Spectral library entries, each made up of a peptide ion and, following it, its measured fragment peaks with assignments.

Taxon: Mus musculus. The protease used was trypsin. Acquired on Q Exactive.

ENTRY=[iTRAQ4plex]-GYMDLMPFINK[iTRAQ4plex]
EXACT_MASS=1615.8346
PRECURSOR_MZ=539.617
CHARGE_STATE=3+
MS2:
104.053(18.1)[immonium M] 120.081(16.9)[immonium F]
145.108(10.8)[intact tag] 155.082(13.7)
175.119(7.2) 217.134(23.2)[PF-CO internal]
245.128(13.9)[PF internal] 258.193(7.3)
291.215(33.8)[y1] 302.150(14.0)
303.120(9.9) 357.262(12.6)
365.195(7.9)[b2] 373.187(7.2)
373.736(7.3) 381.735(6.9)[y5++]
388.231(8.2)[y2-NH3] 405.258(34.6)[y2]
438.284(7.7) 473.762(7.3)
488.302(18.3) 496.235(8.4)[b3]
518.342(28.9)[y3] 549.279(14.4)
573.336(29.4) 610.369(7.8)
611.262(100.0)[b4] 635.372(10.1)
644.372(11.1) 645.376(16.3)
665.411(17.1)[y4] 695.401(7.1)
696.350(6.8)[a5] 718.408(12.4)
724.346(34.2)[b5] 762.464(20.6)[y5]
792.444(10.5) 848.463(14.2)
849.465(41.3) 946.518(20.8)
END
Probability correct: 99%

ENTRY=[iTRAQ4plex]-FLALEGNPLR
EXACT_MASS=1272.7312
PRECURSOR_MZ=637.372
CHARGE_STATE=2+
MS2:
110.071(9.7) 120.081(8.5)[immonium F]
136.076(10.6) 143.102(5.6)
143.109(5.9) 145.108(19.4)[intact tag]
175.119(16.6)[y1] 259.152(15.1)
267.191(5.9) 289.210(10.7)
291.214(18.1) 292.178(6.6)[b1]
368.230(5.1)[y3-NH3] 372.237(6.8)
386.227(4.9) 403.254(16.5)
474.291(8.2) 476.298(8.2)[b3]
485.320(5.8) 501.274(4.9)
539.332(7.7) 556.320(8.8)[y5]
561.313(23.5) 615.361(5.9)
620.327(5.3) 663.429(5.2)
713.431(5.2) 735.413(17.8)
789.425(7.5) 798.446(5.2)[y7]
857.437(6.5) 869.485(11.6)[y8]
902.508(15.1) 965.523(6.9)
982.569(12.4)[y9] 1001.540(19.0)
1015.593(16.4) 1112.609(8.8)
1128.571(11.8) 1129.636(100.0)
END
Probability correct: 99%

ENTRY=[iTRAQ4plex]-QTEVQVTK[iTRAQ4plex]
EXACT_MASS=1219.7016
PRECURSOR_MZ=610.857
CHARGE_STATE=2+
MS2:
110.071(8.2) 145.108(45.4)[intact tag]
162.135(10.3) 228.134(14.1)[VQ internal]
228.182(7.9) 230.113(8.6)
231.097(14.8)[TE internal] 245.172(17.4)[a1]
273.168(43.2)[b1] 291.215(69.3)[y1]
330.166(6.7)[TEV internal] 342.129(7.1)
359.156(6.3) 374.216(8.5)[b2]
374.251(6.3)[y2-H2O] 392.262(100.0)[y2]
440.214(6.6) 441.196(6.7)
458.224(12.2)[TEVQ internal] 459.232(12.3)
473.321(6.3)[y3-H2O] 475.263(11.0)[a3]
485.248(6.8)[b3-H2O] 486.230(7.6)[b3-NH3]
491.331(43.0)[y3] 503.259(55.8)[b3]
574.332(8.4)[a4] 601.381(8.6)[y4-H2O]
602.327(21.7)[b4] 602.366(17.6)[y4-NH3]
619.395(20.0)[y4] 713.356(5.7)[b5-NH3]
718.458(21.8)[y5] 730.385(29.3)[b5]
829.446(7.0)[b6] 847.502(7.5)[y6]
948.550(19.5)[y7] 1058.596(9.3)
1059.583(19.2) 1076.609(18.4)
END
Probability correct: 99%